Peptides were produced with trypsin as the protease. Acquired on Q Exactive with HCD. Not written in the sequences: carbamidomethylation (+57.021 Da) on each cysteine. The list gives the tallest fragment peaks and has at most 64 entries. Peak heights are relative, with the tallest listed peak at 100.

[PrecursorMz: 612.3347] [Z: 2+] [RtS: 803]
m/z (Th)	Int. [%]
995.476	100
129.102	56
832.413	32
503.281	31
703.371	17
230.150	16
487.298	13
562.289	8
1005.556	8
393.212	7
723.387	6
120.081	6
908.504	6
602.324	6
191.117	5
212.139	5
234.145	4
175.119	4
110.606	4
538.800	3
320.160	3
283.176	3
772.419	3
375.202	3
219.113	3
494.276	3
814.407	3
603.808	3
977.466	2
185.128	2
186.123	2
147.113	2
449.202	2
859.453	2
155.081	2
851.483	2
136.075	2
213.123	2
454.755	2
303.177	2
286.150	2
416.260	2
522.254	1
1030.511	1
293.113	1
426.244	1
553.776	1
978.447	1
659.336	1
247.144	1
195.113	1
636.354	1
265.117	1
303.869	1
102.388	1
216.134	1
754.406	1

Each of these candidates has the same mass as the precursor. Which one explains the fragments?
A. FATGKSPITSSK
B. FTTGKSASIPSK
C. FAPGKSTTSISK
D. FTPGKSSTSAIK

Choose C, FAPGKSTTSISK. b and y ions that find a matching peak: 7 for A, 3 for B, 12 for C and 2 for D.

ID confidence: 99%
Peak assignments: 129.102 (y1-H2O), 503.281 (y10²⁺), 1005.556 (y10), 723.387 (y7), 120.081 (Imm-F), 908.504 (y9), 191.117 (a2), 234.145 (y2), 538.800 (y11²⁺), 283.176 (int(PGK)), 219.113 (b2), 494.276 (y10-H2O²⁺), 147.113 (y1), 851.483 (y8), 454.755 (y9²⁺), 286.150 (b6-NH3²⁺), 426.244 (y8²⁺), 636.354 (y6), 216.134 (y2-H2O)
Probable co-eluting peptide: TKYETDAIQR [z=2] - 175.119 (y1), 230.150 (b2), 303.177 (y2), 393.212 (b3), 416.260 (y3), 487.298 (y4), 522.254 (b4), 602.324 (y5), 703.371 (y6), 832.413 (y7), 995.476 (y8)